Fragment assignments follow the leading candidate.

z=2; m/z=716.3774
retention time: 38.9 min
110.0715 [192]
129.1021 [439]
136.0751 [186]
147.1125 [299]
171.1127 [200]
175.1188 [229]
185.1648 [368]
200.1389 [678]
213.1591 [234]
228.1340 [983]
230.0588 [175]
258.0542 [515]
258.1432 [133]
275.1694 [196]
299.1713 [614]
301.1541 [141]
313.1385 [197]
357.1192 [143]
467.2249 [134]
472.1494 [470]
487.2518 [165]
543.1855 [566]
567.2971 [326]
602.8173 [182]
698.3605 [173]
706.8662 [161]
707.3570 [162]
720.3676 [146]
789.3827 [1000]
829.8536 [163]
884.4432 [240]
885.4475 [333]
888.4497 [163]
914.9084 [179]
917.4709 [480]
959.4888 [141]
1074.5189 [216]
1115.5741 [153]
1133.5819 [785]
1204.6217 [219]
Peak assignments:
y1 +K	147.1125
y9	1133.5819
y9^2	567.2971
y10 +A	1204.6217
y10^2	602.8173
b2 +NL	228.1340
b3 +A	299.1713
y1-H2O	129.1021
y7-H2O	917.4709
y9-H2O	1115.5741
a2	200.1389
Best candidate: NLAPTW[+15.9949]EELSKK (outside chance)
Observed mass: 1430.740 Da

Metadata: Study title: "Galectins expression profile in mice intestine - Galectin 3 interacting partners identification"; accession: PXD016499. Sample species: Mus musculus. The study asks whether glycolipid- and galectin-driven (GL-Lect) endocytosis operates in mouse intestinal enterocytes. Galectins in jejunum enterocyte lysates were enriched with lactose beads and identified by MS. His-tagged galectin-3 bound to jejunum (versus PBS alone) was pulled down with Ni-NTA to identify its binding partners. Conditions of this sample: strain: C57BL/6; material: jejunum enterocytes. Proteolysis was carried out with trypsin. Precursor fragmentation: HCD.